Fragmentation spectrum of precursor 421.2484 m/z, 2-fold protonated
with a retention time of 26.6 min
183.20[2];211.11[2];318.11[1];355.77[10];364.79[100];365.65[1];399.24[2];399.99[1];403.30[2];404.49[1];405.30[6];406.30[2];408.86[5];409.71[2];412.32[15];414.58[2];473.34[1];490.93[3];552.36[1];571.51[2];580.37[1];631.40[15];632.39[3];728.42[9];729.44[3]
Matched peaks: 631.40 y6, 728.42 y7 +P, 364.79 y7^2+, 211.11 b2 +IP, 355.77 y7-H2O^2+, 412.32 precursor-H2O^2+, 632.39 y6 isotope, 729.44 y7 isotope
Best candidate: IPGTNALR
Confidence in the match: 0.90
Elemental formula: C36H64N12O11; Backbone bonds with an ion: 2 of 7; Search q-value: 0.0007; Protein match: Phosphoglucomutase (SAMN02745229_01555, A0A1M5YL40); Position in protein: 518-525; Organism: Butyrivibrio fibrisolvens; Neutral mass: 840.482 Da

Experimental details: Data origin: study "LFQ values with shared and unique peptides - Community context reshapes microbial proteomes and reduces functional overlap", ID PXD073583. Sample details: medium: YCFA medium. Digested with trypsin. Fragmentation: CID. Expect fragment mass errors of up to 0.5 m/z.